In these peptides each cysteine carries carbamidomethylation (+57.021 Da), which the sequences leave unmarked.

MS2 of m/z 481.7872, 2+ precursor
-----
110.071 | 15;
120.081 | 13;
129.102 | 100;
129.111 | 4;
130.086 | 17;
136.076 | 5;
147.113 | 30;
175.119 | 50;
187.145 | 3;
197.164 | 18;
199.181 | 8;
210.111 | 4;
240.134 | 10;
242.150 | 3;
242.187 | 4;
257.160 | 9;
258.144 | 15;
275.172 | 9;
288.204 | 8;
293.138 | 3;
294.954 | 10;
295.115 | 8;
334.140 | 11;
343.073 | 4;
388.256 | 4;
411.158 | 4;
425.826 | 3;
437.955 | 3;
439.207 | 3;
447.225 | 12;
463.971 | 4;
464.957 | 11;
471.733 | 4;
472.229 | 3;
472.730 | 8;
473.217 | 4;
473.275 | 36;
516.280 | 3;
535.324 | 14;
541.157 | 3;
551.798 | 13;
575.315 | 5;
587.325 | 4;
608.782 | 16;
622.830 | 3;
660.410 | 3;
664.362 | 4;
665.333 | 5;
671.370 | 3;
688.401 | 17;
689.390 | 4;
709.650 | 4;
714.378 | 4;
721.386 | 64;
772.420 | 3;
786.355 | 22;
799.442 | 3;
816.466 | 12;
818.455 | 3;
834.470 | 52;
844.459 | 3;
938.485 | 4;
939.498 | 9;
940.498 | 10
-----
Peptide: KLGEFLQK
Probability: 99%
PTMs: none | Calculated monoisotopic mass: 961.5597 Da | Mass error: +0.2 ppm | Backbone bonds with an ion: 7 of 7 | From protein: E3 ubiquitin-protein ligase PHF7 (PHF7, Q9BWX1) | Organism: Homo sapiens | Measured neutral mass: 961.560 Da | Residues whose order the peaks leave open: none
Marked peaks: 120.08 immonium F | 129.10 y1-H2O | 130.09 y1-NH3 | 147.11 y1 | 242.15 internal LQ | 242.19 b2 | 257.16 y2-H2O | 258.14 y2-NH3 | 275.17 y2 | 334.14 internal GEF | 388.26 y3 | 447.23 internal LGEF | 473.28 precursor-NH3^2+ | 535.32 y4 | 575.32 b5 | 660.41 a6 | 664.36 y5 | 671.37 b6-NH3 | 688.40 b6 | 721.39 y6 | 799.44 b7-NH3 | 816.47 b7 | 834.47 y7

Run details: This one is from Homo sapiens. Ion dissociation was performed by HCD.